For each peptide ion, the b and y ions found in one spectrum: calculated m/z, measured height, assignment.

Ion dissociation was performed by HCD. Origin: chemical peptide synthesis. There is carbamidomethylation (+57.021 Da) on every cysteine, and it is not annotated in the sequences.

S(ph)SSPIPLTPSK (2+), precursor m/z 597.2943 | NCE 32
147.113 4 y1
234.145 4 y2
255.038 12 b2
321.695 7 y6^2
331.198 40 y3
342.070 4 b3
426.763 3 y8^2
432.245 11 y4
439.122 1 b4
545.329 3 y5
642.382 100 y6
755.466 6 y7
852.519 31 y8
939.551 2 y9

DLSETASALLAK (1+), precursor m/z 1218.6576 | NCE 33
147.113 51 y1
218.150 54 y2
331.234 100 y3
444.318 100 y4
515.355 85 y5
546.241 58 b5
602.387 92 y6
617.278 51 b6
704.310 42 b7
775.347 49 b8
888.431 40 b9

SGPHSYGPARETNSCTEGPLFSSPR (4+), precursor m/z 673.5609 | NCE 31
175.119 5 y1
242.114 1 b3
272.172 9 y2
297.156 3 y5^2
359.204 14 y3
379.172 9 b4
402.224 28 y7^2
430.735 10 y8^2
446.236 63 y4
452.209 3 b13^3
466.204 10 b5
481.220 8 b14^3
505.744 1 b10^2
570.265 3 b11^2
593.304 100 y5
611.260 5 b17^3
613.288 2 y16^3
620.789 6 b12^2
629.268 5 b6
630.267 5 b18^3
669.311 5 y12^2
677.810 28 b13^2
686.289 5 b7
706.388 27 y6
721.326 27 b14^2
778.347 4 b22^3
801.342 19 b15^2
803.441 43 y7
807.357 4 b23^3
817.377 2 y22^3
851.866 15 b16^2
854.379 2 b9
860.462 47 y8
916.387 16 b17^2
944.898 53 b18^2
989.505 12 y9
993.424 2 b19^2
1049.966 7 b20^2
1090.553 6 y10
1139.523 1 b11
1354.613 1 b13
1441.646 2 b14